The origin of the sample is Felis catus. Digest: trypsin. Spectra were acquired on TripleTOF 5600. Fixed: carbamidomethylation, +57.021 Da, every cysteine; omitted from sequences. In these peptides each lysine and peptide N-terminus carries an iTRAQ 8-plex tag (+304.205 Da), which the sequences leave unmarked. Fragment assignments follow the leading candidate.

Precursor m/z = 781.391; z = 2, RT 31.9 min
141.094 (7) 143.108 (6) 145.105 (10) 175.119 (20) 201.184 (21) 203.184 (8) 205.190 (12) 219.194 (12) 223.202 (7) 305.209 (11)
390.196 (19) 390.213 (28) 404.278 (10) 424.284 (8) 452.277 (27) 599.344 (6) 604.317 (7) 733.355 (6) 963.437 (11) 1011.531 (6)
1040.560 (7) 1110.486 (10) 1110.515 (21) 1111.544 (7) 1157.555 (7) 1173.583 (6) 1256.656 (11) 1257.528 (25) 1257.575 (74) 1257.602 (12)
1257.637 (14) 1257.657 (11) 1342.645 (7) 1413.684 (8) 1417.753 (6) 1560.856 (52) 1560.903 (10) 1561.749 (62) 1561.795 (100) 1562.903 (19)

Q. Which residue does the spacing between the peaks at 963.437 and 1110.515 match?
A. Between the peaks lies a gap of 147.078, matching phenylalanine (F), for which the residue mass is 147.068.

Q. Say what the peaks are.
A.
175.119 → y1 +R
390.213 → y3 +SQ
604.317 → y5 +VD
733.355 → y6 +E
963.437 → y8 +TE
1110.515 → y9 +F
452.277 → b1 +F
599.344 → b2 +F
424.284 → a1
1561.795 → p

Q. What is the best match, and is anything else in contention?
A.
* FFTEEVDSQR: 0.99

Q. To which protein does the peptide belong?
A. Acyl-CoA dehydrogenase family member 9 (ACAD9, A0ABI7WV24), residues 77 to 86.

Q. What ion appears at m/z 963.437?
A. At m/z 963.437 the ion is y8, which denotes the last 8 residues (TEEVDSQR), charge 1+.